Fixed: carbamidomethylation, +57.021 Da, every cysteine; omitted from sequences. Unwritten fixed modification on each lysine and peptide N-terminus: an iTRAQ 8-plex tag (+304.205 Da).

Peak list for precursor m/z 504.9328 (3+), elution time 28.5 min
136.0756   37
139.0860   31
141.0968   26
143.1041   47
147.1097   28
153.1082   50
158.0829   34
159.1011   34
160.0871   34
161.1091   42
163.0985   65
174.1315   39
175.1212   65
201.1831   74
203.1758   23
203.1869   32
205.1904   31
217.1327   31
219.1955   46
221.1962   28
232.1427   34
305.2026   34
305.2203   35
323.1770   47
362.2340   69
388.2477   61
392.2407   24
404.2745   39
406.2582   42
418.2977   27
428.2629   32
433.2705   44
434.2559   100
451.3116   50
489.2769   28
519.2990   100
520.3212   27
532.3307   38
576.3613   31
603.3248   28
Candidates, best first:
1) VDLMM(ox)NVNTR, 45%
2) VDLM(ox)MNVNTR, 45%
Same sequence; the site is what is uncertain.
From protein: Hydroxysteroid dehydrogenase-like protein 2 (HSDL2, A0ABI7WWQ2)
Protein positions: 120-129
Peaks accounted for (first sequence):
136.0756   37 ?
139.0860   31 ?
141.0968   26 ?
143.1041   47 ?
147.1097   28 ?
153.1082   50 ?
158.0829   34 ?
159.1011   34 ?
160.0871   34 ?
161.1091   42 ?
163.0985   65 ?
174.1315   39 ?
175.1212   65 y1
201.1831   74 ?
203.1758   23 ?
203.1869   32 ?
205.1904   31 ?
217.1327   31 ?
219.1955   46 ?
221.1962   28 ?
232.1427   34 ?
305.2026   34 ?
305.2203   35 ?
323.1770   47 ?
362.2340   69 ?
388.2477   61 ?
392.2407   24 ?
404.2745   39 b1
406.2582   42 ?
418.2977   27 ?
428.2629   32 ?
433.2705   44 ?
434.2559   100 ?
451.3116   50 ?
489.2769   28 y4
519.2990   100 b2
520.3212   27 ?
532.3307   38 ?
576.3613   31 ?
603.3248   28 y5

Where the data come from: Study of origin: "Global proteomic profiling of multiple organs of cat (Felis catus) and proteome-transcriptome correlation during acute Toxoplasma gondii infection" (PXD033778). This one is from Felis catus. The sample: time: 7 days post-infection. The protein sample was treated with trypsin for digestion. These spectra were measured on TripleTOF 5600.